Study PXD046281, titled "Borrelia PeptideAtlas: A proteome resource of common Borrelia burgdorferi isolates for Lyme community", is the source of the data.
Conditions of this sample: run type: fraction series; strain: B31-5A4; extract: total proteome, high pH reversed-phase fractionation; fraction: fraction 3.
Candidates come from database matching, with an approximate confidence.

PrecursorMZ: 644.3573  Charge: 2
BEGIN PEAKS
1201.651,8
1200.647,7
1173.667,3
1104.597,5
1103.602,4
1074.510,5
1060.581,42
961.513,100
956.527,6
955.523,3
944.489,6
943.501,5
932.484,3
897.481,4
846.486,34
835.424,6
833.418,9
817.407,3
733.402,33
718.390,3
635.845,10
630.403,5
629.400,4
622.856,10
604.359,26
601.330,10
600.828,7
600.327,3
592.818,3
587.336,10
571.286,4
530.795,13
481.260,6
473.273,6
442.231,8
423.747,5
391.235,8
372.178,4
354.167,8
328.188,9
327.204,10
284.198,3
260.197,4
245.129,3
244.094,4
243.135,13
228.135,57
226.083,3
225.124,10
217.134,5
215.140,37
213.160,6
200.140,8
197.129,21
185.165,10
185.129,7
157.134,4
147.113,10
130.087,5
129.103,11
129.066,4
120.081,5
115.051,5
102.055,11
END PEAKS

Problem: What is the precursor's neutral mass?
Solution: Multiplying (m/z − 1.00728) by 2 gives a neutral mass of 1286.700 Da.

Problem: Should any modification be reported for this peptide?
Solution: Yes, modified as follows: deamidation on N4.

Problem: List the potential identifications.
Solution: LNVN[Deamidated]KSNWLAK [fairly high]

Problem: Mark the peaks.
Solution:
- y8, 961.51
- b2, 228.14
- y9, 1060.58
- y7, 846.49
- y9++, 530.80
- y1-H2O, 129.10
- b3, 327.20
- precursor-NH3++, 635.85
- y1, 147.11
- a2, 200.14
- b4, 442.23
- int LA, 185.13
- y8-NH3, 944.49
- y8++, 481.26
- y1-NH3, 130.09
- y7++, 423.75
- y8-H2O, 943.50
- int LA-CO, 157.13
- y6, 718.39

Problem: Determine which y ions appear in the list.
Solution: y1, y6, y7, y8 and y9.

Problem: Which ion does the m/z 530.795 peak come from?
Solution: m/z 530.795 corresponds to y9++, i.e. the last 9 residues (VNKSNWLAK), charge 2+.

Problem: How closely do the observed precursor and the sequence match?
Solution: The m/z should be 644.3564 in theory, so the error is +1.4 ppm.

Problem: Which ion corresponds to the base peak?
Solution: What appears at m/z 961.513 is y8, namely the last 8 residues (NKSNWLAK), charge 1+.